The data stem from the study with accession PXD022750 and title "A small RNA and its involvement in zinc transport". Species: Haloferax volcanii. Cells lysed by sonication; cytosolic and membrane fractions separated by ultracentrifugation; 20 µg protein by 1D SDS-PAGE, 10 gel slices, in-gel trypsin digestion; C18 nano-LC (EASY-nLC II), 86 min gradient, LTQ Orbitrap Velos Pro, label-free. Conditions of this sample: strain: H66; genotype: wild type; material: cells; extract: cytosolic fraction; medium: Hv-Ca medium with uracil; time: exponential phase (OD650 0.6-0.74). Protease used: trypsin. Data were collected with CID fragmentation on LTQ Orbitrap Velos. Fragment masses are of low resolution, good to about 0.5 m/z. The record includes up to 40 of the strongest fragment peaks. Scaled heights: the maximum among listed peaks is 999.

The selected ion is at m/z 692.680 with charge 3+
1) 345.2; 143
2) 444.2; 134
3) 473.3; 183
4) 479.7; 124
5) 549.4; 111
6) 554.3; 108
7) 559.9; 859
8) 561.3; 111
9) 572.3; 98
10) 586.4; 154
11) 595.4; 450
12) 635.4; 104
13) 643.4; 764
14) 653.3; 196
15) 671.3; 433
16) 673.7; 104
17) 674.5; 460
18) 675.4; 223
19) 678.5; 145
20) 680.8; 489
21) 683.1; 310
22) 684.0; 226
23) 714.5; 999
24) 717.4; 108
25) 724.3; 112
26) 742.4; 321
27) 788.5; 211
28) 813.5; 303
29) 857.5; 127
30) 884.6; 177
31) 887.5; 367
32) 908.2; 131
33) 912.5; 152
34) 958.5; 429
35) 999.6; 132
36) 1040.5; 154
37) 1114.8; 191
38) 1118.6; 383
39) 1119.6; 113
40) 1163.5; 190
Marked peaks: {"549.4": "y5+", "678.5": "y6+", "1118.6": "y10+", "559.9": "y10++", "595.4": "y11++", "680.8": "y13++", "717.4": "b6+", "788.5": "b7+", "887.5": "b8+", "958.5": "b9+", "479.7": "b9++", "857.5": "b16++", "908.2": "b17++", "345.2": "y3-H2O+", "586.4": "y11-H2O++", "1119.6": "y10+ M+1"}
Proposed peptide: FQQLAEAVAPEDVESVTSR
Est. probability: 0.90
Chemical formula: C89H142N24O33 | Calculated monoisotopic mass: 2075.0171 Da | Share of listed intensity explained: 41% | Organism: Haloferax volcanii | Precursor neutral mass: 2075.018 Da | Order taken from the database: F1-E6, P10-V13, S15-V16, S18-R19